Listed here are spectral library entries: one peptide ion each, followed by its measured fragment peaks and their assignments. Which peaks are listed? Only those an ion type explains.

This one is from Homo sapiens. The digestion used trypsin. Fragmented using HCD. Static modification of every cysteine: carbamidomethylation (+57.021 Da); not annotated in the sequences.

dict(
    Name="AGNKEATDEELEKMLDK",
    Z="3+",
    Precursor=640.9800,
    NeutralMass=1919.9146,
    mz_array=[147.113,763.400,262.139,787.361,506.264,375.223,876.480,483.220,1045.447,635.287,488.249,558.787,745.396,571.283,987.516,482.235,500.246,242.113,243.109,598.295],
    intensity_array=[100,71,48,47,43,25,23,23,21,19,19,18,18,16,16,15,15,15,14,14],
    ann=["y1","y6","y2","b8","y4","y3","y7","b5-NH3","b10","b12-H2O++","y4-H2O","y9-H2O++","y6-H2O","b6","y8-H2O","b5-H2O","b5","b5-NH3++","b3","y15+++"]
)
Probability: 99%

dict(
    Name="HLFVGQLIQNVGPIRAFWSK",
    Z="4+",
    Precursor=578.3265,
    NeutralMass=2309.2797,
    mz_array=[682.364,795.447,693.369,701.879,637.851,1061.584,531.296,758.422,497.285,234.144,692.874,554.306,251.149,398.218,580.830,243.108,767.453,1004.566,129.102,1160.652,147.112,420.222,380.206,110.071,242.149,159.091,908.530,654.369,1274.686,502.786,778.422,341.685,186.087,120.080,223.154,342.177,814.960,216.134,130.086,794.428,629.336,356.190,277.656,750.422],
    intensity_array=[100,71,63,59,37,35,33,27,23,21,21,21,20,18,17,13,13,12,11,10,10,10,10,10,9,9,8,8,8,8,8,8,8,7,7,7,7,6,6,5,5,5,4,4],
    ann=["b6","b7","y12-NH3++","y12++","y11++","y9","y9++","y13++","b4","y2","y12-H2O++","b5","b2","b3","y10++","internal QN","a7","y8","y1-H2O","y10","y1","y3","b3-H2O","immonium H","internal QL","immonium W","b8","a6","y11","y8++","b7-NH3","b6++","internal GQ","immonium F","a2","internal QNV","y14++","y2-H2O","y1-NH3","y6","y11-NH3++","internal IQN","b5++","b14-NH3++"]
)
Probability: 99%